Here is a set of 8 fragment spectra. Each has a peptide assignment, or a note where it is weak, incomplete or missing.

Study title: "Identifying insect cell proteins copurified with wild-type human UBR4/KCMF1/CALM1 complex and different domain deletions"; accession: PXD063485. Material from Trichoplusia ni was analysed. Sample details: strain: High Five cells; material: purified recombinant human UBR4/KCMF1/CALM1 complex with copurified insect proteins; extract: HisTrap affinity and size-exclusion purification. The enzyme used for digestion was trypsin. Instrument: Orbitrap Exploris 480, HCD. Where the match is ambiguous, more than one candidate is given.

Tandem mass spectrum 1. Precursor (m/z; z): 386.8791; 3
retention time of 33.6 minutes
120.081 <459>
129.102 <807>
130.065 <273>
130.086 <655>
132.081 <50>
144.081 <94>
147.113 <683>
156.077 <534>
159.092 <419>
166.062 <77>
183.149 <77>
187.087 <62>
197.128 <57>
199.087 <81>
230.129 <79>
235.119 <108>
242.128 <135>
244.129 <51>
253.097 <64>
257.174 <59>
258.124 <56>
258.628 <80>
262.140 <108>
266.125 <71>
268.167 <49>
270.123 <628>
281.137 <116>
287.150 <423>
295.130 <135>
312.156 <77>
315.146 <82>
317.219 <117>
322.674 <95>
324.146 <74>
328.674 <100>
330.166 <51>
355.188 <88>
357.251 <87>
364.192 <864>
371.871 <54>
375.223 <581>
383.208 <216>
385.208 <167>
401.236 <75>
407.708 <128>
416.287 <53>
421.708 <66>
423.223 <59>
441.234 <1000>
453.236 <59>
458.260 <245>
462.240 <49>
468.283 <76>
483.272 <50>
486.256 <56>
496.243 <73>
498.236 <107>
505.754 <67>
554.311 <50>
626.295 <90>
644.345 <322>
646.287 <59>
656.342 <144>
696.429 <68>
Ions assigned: 129.102: y1-18, 130.086: y1-17, 147.113: y1, 159.092: immonium W, 257.174: y5(2+), 266.125: b2, 317.219: y3, 416.287: y4, 421.708: b7(2+), 646.287: b5
Best hit: AH[+57.0215]WHGPVAVK, 0.45; [+57.0215]-AHWHGPVAVK, 0.10; AHWH[+57.0215]GPVAVK, 0.05
Same sequence; the site is what is uncertain.

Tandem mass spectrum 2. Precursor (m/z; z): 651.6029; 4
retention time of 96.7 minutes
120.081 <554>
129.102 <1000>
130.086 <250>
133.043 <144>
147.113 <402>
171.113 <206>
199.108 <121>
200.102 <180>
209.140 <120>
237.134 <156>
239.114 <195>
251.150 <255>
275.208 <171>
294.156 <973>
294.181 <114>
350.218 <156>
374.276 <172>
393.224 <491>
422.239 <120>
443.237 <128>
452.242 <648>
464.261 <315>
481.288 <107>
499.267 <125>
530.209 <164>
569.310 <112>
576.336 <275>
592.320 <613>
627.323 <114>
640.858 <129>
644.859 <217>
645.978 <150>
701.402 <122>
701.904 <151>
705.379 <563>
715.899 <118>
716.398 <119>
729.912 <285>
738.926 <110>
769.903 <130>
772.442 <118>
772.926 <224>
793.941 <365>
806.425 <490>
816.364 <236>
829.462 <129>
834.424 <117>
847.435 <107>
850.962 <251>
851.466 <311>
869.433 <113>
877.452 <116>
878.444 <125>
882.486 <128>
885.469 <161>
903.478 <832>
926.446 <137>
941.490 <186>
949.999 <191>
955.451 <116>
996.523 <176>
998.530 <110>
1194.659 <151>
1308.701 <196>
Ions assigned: 129.102: a1, 130.086: y1-17, 147.113: y1, 171.113: VA internal, 199.108: PT internal, 200.102: AQ internal, 209.140: HV-28 internal, 237.134: HV internal, 275.208: y2, 294.156: b2, 374.276: y3, 393.224: b3, 443.237: y8-18(2+), 452.242: y8(2+), 464.261: b4, 530.209: PTESD internal, 576.336: y5, 592.320: b5, 644.859: b12(2+), 701.402: b13(2+), 701.904: b13(2+) isotope, 705.379: y6, 729.912: b14(2+), 793.941: b15(2+), 806.425: y7, 850.962: b16(2+), 851.466: b16(2+) isotope, 877.452: b8, 885.469: y8-18, 903.478: y8
Best hit: [+43.0058]-IHVAQIGDALRALGQNPTESDVKK, 0.90
Calculated mass: 2602.3827 Da; Precursor mass error: -0.1 ppm; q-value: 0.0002

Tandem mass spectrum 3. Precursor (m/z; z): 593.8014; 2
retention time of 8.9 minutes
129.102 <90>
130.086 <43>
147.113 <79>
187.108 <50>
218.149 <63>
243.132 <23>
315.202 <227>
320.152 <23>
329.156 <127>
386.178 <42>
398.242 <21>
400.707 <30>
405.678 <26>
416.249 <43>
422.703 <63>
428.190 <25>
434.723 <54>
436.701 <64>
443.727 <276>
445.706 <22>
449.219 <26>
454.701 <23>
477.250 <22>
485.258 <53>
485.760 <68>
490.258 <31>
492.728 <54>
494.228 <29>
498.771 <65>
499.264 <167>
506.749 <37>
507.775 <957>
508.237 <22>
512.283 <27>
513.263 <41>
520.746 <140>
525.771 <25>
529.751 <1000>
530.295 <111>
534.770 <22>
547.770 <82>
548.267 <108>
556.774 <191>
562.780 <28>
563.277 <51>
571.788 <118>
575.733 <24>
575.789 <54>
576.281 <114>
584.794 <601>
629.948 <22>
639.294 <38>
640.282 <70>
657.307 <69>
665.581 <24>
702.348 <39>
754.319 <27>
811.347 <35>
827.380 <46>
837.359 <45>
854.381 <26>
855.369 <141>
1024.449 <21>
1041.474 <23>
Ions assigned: 129.102: y1-18, 130.086: y1-17, 147.113: y1, 218.149: y2, 315.202: y3, 320.152: b5-18(2+), 329.156: b2, 386.178: b6(2+), 398.242: y4-18, 416.249: y4, 428.190: b7-17(2+), 436.701: b7(2+), 485.258: b3, 498.771: y9-18(2+), 499.264: y9-17(2+), 507.775: y9(2+), 512.283: y5-18, 513.263: y5-17, 520.746: b9(2+), 530.295: y5, 584.794: p-18(2+), 639.294: b5-18, 640.282: b5-17, 657.307: b5, 754.319: b6-17, 854.381: b7-18, 855.369: b7-17
Best hit: [+57.0215]-DRRGDNTPAK, 0.70

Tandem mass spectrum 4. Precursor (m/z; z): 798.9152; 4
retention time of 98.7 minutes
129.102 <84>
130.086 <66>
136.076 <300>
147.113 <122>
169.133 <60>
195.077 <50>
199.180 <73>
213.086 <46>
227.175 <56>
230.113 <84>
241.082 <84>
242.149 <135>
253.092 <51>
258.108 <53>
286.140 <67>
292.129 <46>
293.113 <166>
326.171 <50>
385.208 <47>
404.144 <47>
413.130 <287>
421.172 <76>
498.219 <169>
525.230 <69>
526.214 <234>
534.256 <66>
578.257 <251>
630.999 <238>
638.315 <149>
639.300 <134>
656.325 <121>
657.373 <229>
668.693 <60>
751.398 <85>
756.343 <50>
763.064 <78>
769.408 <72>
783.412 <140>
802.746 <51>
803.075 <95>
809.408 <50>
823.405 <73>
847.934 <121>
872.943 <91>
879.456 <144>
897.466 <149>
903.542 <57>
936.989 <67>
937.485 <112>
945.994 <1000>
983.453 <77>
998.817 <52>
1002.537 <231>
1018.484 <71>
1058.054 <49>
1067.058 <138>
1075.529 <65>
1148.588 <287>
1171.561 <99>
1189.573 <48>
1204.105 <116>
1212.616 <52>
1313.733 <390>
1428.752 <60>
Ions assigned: 129.102: y1-18, 130.086: y1-17, 136.076: immonium Y, 147.113: y1, 199.180: LL-28 internal, 213.086: DP internal, 227.175: LL internal, 230.113: a2, 241.082: b2-17, 242.149: LQ internal, 253.092: HD internal, 258.108: b2, 286.140: N[+0.9840]GL internal, 292.129: QY internal, 293.113: YE internal, 326.171: PVE internal, 413.130: b4-17, 421.172: QYE internal, 525.230: b5-18, 526.214: b5-17, 534.256: LQYE internal, 578.257: PVEHD internal, 630.999: y16(3+), 638.315: b6-18, 639.300: b6-17, 656.325: b6, 657.373: y11(2+), 668.693: y17(3+), 751.398: b7-18, 769.408: b7, 783.412: y13(2+), 847.934: y14(2+), 879.456: b8-18, 897.466: b8, 903.542: y7, 936.989: y16-18(2+), 937.485: y16-17(2+), 945.994: y16(2+), 1002.537: y17(2+), 1058.054: y18-18(2+), 1067.058: y18(2+), 1148.588: y19(2+), 1171.561: b10-18, 1189.573: b10, 1204.105: y20-17(2+), 1212.616: y20(2+), 1313.733: y11, 1428.752: y12
Best hit: QEN[+0.9840]GLLLQYELPVEHDPQGQWTRTLVK, 0.95
Calculated mass: 3191.6251 Da; Precursor mass error: +2.1 ppm; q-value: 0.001

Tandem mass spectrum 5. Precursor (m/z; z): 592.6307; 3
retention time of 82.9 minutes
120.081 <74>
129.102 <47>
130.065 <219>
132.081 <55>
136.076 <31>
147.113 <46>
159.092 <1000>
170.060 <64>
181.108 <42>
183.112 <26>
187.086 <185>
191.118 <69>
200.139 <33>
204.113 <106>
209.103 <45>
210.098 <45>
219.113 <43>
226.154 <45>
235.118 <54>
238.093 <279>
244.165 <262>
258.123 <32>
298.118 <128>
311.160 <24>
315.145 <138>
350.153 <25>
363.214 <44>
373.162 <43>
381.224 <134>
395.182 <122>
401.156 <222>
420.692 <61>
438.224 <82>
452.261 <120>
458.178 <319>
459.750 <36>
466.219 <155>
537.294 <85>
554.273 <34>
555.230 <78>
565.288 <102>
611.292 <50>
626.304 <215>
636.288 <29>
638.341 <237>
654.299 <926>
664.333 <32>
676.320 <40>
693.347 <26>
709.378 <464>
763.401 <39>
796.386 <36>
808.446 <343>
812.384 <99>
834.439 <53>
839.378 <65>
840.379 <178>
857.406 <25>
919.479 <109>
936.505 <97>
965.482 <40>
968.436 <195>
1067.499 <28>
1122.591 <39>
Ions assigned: 129.102: y1-18, 136.076: immonium Y, 147.113: y1, 159.092: immonium W, 181.108: AH-28 internal, 191.118: y3(2+), 209.103: AH internal, 210.098: a2, 226.154: y2-18, 235.118: HP internal, 238.093: b2, 244.165: y2, 258.123: AW internal, 311.160: y5-17(2+), 315.145: WQ internal, 363.214: y3-18, 373.162: a3, 381.224: y3, 395.182: WAH internal, 401.156: b3, 420.692: b7(2+), 452.261: y4, 458.178: b4, 466.219: AWAH internal, 555.230: b5, 626.304: a6, 636.288: b6-18, 638.341: y5, 654.299: b6, 709.378: y6, 808.446: y7, 812.384: a7, 840.379: b7, 919.479: y8-17, 936.505: y8, 968.436: b8, 1067.499: b9, 1122.591: y9
Best hit: [+43.0058]-GHYGPVWQVAWAHPK, 0.90
Calculated mass: 1774.8692 Da; Precursor mass error: +0.6 ppm; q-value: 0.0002

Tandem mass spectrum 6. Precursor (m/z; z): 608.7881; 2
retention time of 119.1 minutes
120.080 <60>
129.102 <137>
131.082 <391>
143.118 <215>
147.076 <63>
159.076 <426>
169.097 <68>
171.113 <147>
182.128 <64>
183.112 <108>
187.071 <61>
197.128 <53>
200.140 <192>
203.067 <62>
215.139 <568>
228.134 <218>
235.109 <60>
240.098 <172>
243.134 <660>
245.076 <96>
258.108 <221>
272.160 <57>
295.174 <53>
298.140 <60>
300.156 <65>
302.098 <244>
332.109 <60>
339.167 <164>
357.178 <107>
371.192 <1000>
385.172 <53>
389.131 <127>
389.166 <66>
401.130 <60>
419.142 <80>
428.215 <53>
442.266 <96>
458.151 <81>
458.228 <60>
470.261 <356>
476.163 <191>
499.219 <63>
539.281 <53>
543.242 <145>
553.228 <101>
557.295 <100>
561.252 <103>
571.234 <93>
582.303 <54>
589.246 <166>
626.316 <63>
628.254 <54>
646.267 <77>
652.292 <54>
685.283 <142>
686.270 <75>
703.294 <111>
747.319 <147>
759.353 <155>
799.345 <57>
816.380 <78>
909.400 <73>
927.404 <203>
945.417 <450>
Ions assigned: no assignments
Best hit: no reliable match

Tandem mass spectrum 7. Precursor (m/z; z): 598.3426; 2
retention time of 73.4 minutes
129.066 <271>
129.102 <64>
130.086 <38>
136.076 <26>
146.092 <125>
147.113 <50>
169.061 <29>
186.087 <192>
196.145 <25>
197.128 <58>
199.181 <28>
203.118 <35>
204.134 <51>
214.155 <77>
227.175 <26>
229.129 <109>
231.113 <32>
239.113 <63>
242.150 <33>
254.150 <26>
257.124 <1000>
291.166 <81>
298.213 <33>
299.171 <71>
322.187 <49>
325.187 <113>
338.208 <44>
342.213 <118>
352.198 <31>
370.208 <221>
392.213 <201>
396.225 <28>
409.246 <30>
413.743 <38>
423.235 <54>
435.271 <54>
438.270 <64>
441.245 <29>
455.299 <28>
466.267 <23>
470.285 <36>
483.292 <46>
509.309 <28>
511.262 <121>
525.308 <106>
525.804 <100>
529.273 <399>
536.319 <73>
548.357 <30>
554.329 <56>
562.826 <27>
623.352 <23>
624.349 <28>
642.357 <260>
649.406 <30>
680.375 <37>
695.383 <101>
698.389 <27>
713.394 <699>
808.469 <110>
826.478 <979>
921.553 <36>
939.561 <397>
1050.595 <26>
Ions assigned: 129.066: b2, 129.102: y1-18, 130.086: y1-17, 147.113: y1, 186.087: GQ internal, 199.181: IL-28 internal, 204.134: y2, 214.155: QI-28 internal, 227.175: IL internal, 229.129: a3, 239.113: b3-18, 242.150: QI internal, 257.124: b3, 291.166: y3, 298.213: ILA internal, 299.171: GQI internal, 322.187: AIH internal, 342.213: a4, 352.198: b4-18, 370.208: b4, 392.213: y4, 413.743: y8(2+), 423.235: AIHT internal, 435.271: LAIH internal, 455.299: a5, 466.267: b5-17, 470.285: y9(2+), 483.292: b5, 511.262: y5-18, 525.308: y10-18(2+), 525.804: y10-17(2+), 529.273: y5, 536.319: b6-18, 554.329: b6, 562.826: y11(2+), 624.349: y6-18, 642.357: y6, 649.406: b7-18, 695.383: y7-18, 713.394: y7, 808.469: y8-18, 826.478: y8, 921.553: y9-18, 939.561: y9, 1050.595: y10-17
Best hit: AGQILAIHTSGK, 0.99
Calculated mass: 1194.6721 Da; Precursor mass error: -1.2 ppm; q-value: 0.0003

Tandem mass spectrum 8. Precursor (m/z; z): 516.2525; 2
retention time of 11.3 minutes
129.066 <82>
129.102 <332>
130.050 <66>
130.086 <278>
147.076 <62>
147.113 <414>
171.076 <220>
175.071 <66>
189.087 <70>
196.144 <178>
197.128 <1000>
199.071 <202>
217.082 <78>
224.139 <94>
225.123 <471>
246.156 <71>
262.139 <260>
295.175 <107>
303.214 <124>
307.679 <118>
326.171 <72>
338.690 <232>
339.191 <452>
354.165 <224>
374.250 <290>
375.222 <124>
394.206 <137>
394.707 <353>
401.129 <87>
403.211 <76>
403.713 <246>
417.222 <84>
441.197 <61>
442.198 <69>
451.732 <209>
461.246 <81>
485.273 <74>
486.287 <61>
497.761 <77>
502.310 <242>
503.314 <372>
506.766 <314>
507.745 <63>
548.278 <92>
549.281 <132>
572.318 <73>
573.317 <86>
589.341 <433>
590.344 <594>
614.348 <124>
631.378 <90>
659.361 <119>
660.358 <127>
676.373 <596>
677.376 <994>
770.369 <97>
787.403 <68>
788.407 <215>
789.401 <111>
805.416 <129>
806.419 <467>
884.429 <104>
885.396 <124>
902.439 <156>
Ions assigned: 129.102: y1-18, 130.086: y1-17, 147.113: y1, 189.087: a2, 199.071: b2-18, 217.082: b2, 262.139: y2, 307.679: y5-17(2+), 375.222: y3, 401.129: b4, 451.732: y8(2+), 485.273: QKLD internal, 486.287: y4-17, 503.314: y4, 507.745: p-17(2+), 614.348: y5-17, 631.378: y5, 770.369: b7, 885.396: b8
Best hit: ESSD[-18.0106]QKLDK, 0.45; ESS[-18.0106]DQKLDK, 0.25; ES[-18.0106]SDQKLDK, 0.20
Same sequence; the site is what is uncertain.